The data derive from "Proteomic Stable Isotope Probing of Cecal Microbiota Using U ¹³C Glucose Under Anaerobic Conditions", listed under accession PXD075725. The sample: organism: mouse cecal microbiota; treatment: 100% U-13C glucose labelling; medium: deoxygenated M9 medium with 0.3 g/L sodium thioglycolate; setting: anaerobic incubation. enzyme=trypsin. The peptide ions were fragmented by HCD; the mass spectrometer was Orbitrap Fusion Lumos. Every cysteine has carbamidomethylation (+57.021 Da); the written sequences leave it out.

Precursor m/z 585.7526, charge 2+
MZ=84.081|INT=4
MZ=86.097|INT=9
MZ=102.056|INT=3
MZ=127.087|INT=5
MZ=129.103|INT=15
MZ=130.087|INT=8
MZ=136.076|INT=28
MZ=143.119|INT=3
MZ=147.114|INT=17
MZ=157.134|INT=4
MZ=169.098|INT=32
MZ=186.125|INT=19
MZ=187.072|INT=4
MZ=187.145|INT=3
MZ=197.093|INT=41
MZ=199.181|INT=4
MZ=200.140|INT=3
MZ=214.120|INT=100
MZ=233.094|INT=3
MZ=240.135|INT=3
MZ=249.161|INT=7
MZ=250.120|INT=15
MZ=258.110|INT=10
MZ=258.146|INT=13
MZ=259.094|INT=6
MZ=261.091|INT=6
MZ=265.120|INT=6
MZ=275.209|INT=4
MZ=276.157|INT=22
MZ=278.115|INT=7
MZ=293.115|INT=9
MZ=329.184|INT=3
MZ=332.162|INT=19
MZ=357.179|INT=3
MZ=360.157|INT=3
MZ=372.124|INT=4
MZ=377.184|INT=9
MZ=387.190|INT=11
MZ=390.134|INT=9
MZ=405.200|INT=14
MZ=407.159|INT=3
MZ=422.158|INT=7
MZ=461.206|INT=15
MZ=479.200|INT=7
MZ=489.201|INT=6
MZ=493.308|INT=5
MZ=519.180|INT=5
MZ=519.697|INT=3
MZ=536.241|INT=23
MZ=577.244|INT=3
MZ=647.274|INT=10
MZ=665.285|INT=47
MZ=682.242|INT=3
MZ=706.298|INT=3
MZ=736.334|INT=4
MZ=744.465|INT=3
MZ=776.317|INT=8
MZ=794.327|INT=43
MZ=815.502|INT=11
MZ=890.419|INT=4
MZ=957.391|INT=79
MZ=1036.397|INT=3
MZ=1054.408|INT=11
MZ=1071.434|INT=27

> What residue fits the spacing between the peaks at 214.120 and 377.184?
It works out to 163.064, which fits tyrosine (Y) (residue mass 163.063).

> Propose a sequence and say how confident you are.
VNYEEMEEK
Confidence: very high, 99%

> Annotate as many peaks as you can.
  84.08 imm K-NH3
  102.06 imm E
  129.10 y1-H2O
  130.09 y1-NH3
  136.08 imm Y
  147.11 y1
  186.13 a2
  197.09 b2-NH3
  214.12 b2
  233.09 EM-CO internal
  250.12 NY-CO internal
  258.15 y2-H2O
  259.09 EE internal
  261.09 EM internal
  265.12 YE-CO internal
  276.16 y2
  278.12 NY internal
  293.12 YE internal
  360.16 b3-NH3
  372.12 EEM-H2O internal
  377.18 b3
  387.19 y3-H2O
  390.13 EEM internal
  405.20 y3
  407.16 NYE internal
  422.16 YEE internal
  479.20 y7++
  489.20 b4-NH3
  519.18 EEME internal
  536.24 y4
  577.24 precursor-NH3++
  647.27 y5-H2O
  665.29 y5
  776.32 y6-H2O
  794.33 y6
  957.39 y7
  1054.41 y8-NH3
  1071.43 y8

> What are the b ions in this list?
b2 and b3.

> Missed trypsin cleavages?
No.

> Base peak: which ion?
m/z 214.120 represents b2, namely the first 2 residues (VN), charge 1+.